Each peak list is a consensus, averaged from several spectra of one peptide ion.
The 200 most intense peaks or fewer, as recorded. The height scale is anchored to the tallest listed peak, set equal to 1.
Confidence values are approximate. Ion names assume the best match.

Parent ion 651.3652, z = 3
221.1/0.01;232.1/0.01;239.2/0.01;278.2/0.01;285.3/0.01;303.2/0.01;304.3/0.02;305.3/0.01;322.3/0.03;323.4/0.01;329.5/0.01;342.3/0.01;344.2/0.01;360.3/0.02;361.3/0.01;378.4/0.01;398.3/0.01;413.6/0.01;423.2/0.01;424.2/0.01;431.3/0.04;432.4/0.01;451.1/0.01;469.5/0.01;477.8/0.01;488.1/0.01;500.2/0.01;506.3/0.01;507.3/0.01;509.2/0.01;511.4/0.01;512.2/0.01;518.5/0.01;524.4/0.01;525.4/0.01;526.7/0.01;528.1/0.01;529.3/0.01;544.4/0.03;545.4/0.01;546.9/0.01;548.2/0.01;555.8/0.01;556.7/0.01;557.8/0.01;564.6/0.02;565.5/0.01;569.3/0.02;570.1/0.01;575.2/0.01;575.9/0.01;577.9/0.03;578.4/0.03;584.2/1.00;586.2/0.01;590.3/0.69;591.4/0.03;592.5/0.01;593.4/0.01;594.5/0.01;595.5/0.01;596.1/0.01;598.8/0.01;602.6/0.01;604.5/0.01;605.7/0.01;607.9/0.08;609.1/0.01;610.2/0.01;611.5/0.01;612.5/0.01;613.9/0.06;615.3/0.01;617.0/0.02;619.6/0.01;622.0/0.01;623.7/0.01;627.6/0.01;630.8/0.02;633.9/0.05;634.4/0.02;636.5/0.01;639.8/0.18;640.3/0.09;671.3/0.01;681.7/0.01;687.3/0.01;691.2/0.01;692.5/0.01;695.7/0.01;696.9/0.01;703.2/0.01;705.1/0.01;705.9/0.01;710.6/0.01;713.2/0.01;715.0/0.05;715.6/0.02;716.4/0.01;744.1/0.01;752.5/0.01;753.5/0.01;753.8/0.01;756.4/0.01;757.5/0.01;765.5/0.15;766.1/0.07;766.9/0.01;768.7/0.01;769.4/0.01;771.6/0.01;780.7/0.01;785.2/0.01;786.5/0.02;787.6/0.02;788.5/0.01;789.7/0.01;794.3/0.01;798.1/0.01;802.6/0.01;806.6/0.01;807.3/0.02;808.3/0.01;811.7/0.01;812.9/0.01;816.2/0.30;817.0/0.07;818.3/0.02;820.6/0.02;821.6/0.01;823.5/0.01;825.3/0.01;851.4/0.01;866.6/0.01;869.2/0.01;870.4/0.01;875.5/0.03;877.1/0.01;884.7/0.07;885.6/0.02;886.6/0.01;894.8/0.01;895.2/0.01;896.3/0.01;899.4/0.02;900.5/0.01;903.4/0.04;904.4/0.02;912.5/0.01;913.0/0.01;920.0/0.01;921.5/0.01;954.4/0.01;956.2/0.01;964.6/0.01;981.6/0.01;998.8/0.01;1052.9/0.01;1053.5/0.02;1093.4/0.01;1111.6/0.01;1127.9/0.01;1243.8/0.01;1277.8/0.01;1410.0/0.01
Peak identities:
y3 360.3
y4 431.3
y5 544.4
y7 786.5
y10++ 564.6
y13++ 715.0
y14++ 765.5
y15++ 816.2
y16++ 884.7
y16+++ 590.3
b3 322.3
b11++ 584.2
b17++ 903.4
y6-NH3 640.3
y16-H2O++ 875.5
b12-H2O++ or b12-NH3++ 639.8
y3 M+1 361.3
y4 M+1 432.4
y5 M+1 545.4
Ranking:
#1 LAHTTSVDEVLELLAGRK: 99%
Modifications: none; Elemental formula: C85H146N24O28; Monoisotopic mass: 1951.0738 Da

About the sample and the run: The analysed material came from Escherichia coli. Tandem mass spectra were obtained by CID. Expect fragment mass errors of up to 0.5 m/z.